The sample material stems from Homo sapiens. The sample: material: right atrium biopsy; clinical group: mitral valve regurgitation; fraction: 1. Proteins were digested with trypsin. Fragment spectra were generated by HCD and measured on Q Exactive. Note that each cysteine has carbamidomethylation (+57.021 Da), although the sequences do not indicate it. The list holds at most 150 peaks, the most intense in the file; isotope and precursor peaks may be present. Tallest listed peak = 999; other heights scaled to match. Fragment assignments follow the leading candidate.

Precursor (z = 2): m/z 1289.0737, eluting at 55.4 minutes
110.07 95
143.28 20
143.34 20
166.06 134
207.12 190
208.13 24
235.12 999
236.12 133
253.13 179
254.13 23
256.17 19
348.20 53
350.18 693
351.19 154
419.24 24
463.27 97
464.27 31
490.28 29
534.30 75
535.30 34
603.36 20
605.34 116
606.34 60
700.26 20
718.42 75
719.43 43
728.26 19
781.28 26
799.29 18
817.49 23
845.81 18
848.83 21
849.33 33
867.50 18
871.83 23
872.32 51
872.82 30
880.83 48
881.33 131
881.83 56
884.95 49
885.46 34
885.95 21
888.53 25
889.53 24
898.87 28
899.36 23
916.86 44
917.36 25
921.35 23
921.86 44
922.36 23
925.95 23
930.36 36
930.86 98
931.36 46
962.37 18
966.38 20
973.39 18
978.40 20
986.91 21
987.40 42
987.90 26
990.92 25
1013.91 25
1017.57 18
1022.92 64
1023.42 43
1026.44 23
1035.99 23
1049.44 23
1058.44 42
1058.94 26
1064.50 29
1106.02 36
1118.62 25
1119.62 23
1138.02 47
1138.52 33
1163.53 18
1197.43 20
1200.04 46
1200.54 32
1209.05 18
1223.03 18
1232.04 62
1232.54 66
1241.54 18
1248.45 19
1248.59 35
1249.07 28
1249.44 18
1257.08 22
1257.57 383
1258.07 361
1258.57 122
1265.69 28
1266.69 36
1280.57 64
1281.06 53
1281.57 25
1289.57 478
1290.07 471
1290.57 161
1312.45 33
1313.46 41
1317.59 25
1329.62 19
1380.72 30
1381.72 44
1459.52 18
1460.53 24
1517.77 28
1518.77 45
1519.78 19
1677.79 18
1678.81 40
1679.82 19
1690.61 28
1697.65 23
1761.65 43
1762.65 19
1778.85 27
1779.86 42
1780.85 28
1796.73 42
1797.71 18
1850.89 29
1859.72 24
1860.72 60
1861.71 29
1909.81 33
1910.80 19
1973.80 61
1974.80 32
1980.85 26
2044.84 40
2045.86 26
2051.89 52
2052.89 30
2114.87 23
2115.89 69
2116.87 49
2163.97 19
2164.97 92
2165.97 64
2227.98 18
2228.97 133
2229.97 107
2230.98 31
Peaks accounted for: 253.13 = y(2), 350.18 = y(3), 463.27 = y(4), 534.30 = y(5), 605.34 = y(6), 718.42 = y(7), 817.49 = y(8), 888.53 = y(9), 1017.57 = y(10), 1118.62 = y(11), 1265.69 = y(12), 1380.72 = y(13), 1517.77 = y(14), 1677.79 = y(15), 1778.85 = y(16), 728.26 = b(7), 799.29 = b(8), 1197.43 = b(11), 1312.45 = b(12), 1459.52 = b(13), 880.83 = b(16)²⁺, 1859.72 = b(17), 930.36 = b(17)²⁺, 986.91 = b(18)²⁺, 2114.87 = b(20), 235.12 = y(2)-H2O, 781.28 = b(8)-H2O, 871.83 = b(16)-H2O²⁺, 921.35 = b(17)-H2O²⁺, 2163.97 = b(21)-CH4SO, 700.26 = a(7), 1280.57 = precursor-NH3²⁺, 256.17 = int. IAA, 348.20 = int. LPH, 419.24 = int. ALPH, 110.07 = imm(H), 236.12 = y(2)-H2O M+1, 254.13 = y(2) M+1, 351.19 = y(3) M+1, 464.27 = y(4) M+1, 535.30 = y(5) M+1, 606.34 = y(6) M+1, 719.43 = y(7) M+1, 889.53 = y(9) M+1, 921.86 = b(17)-H2O²⁺ M+1, 922.36 = b(17)-H2O²⁺ M+2, 987.40 = b(18)²⁺ M+1, 987.90 = b(18)²⁺ M+2, 1119.62 = y(11) M+1, 1266.69 = y(12) M+1, 1281.06 = precursor-NH3²⁺ M+1, 1281.57 = precursor-NH3²⁺ M+2, 1313.46 = b(12) M+1, 1381.72 = y(13) M+1, 1460.53 = b(13) M+1, 1518.77 = y(14) M+1, 1519.78 = y(14) M+2, 1779.86 = y(16) M+1, 1780.85 = y(16) M+2
Candidate: TSDM(ox)GGYATCHDFTEAVIAALPHP
Confidence: 0.99
Molecular formula: C111H165N29O38S2
Calculated monoisotopic mass: 2576.1312 Da
Cleavages seen: 16 of 23
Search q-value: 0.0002
Taxon: Homo sapiens
Order not shown by the fragments: T1-Y7, H23-P24